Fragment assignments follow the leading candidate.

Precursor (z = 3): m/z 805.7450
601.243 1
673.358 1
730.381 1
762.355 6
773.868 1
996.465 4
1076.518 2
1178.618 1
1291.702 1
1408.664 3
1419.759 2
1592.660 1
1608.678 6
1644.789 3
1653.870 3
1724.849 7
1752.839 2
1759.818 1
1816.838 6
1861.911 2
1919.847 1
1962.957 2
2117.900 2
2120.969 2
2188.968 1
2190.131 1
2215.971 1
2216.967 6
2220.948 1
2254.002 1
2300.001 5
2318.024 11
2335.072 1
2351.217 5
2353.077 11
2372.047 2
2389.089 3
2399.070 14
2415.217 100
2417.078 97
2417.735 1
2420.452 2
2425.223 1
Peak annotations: {"y7+": 762.355, "y9+ +PH": 996.465, "y15+": 1724.849, "y16+ +H": 1861.911, "y17+ +T": 1962.957, "y19+++ +LL": 730.381, "b10+": 1178.618, "b11+ +I": 1291.702, "b12+ +Q": 1419.759, "b14+ +PH": 1653.870, "precursor+": 2415.217}
Match: PELLTHPYVQIQPHPGSQM[Oxidation]AR [about even]; else PELLTHPYVQIQPHP[Oxidation]GSQMAR [less likely]
From protein: Dual specificity protein kinase TTK (Ttk, P35761)
Organism: Mus musculus

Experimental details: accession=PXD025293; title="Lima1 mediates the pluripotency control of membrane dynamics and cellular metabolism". Sample: Mus musculus. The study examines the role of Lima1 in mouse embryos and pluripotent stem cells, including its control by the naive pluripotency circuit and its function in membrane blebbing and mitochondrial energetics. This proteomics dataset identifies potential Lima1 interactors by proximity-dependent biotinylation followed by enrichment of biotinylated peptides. The digest was prepared with trypsin. The mass spectrometer used for acquisition was timsTOF Pro. Charge deconvolution was applied to those fragments whose charge was readable.